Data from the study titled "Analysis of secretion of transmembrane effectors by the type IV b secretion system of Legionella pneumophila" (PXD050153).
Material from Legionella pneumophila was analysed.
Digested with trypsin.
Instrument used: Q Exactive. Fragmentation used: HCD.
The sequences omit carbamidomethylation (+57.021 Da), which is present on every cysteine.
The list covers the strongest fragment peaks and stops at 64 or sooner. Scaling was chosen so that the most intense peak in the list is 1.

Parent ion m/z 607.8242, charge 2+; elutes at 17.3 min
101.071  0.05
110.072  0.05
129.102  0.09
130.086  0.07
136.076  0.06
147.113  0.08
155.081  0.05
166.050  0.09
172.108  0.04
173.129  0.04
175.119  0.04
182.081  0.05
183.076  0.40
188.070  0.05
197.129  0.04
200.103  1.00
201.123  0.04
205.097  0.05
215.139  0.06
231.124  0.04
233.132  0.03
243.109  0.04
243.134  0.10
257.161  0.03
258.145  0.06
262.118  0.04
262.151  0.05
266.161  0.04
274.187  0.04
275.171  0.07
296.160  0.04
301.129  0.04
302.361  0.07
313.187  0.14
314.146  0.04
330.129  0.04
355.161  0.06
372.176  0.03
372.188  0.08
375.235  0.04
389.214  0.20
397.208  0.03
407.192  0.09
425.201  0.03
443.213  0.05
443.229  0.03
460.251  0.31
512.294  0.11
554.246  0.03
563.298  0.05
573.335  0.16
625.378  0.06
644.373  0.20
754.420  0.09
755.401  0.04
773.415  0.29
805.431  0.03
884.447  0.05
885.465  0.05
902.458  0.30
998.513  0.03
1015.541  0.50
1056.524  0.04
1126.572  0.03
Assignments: {"147.113": "y1 +K", "275.171": "y2 +Q", "389.214": "y3 +N", "460.251": "y4 +A", "573.335": "y5 +I", "644.373": "y6 +A", "773.415": "y7 +Q(+0.98)", "902.458": "y8 +E", "1015.541": "y9 +L", "200.103": "b2 +AQ", "313.187": "b3 +L", "755.401": "b7", "129.102": "y1-H2O", "130.086": "y1-NH3", "257.161": "y2-H2O", "258.145": "y2-NH3", "372.188": "y3-NH3", "443.229": "y4-NH3", "884.447": "y8-H2O", "998.513": "y9-NH3", "1126.572": "y10-NH3", "563.298": "y10-H2O(2+)", "183.076": "b2-NH3", "296.160": "b3-NH3", "425.201": "b4-NH3", "554.246": "b5-NH3", "172.108": "a2", "215.139": "internal LE-CO", "243.109": "internal NQ", "243.134": "internal LE", "314.146": "internal ANQ", "330.129": "internal EQ(+0.98)A", "372.176": "internal LEQ(+0.98)", "443.213": "internal LEQ(+0.98)A", "101.071": "Q immonium"}
Potential peptides:
1. AQLEQ(+0.98)AIANQK	95%
Elemental formula: C51H87N15O19
Calculated mass: 1213.6303 Da
Precursor mass error: +2.9 ppm
Share of listed intensity explained: 76%
Cleavages seen: 9 of 10
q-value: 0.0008
Order not shown by the fragments: A1-Q2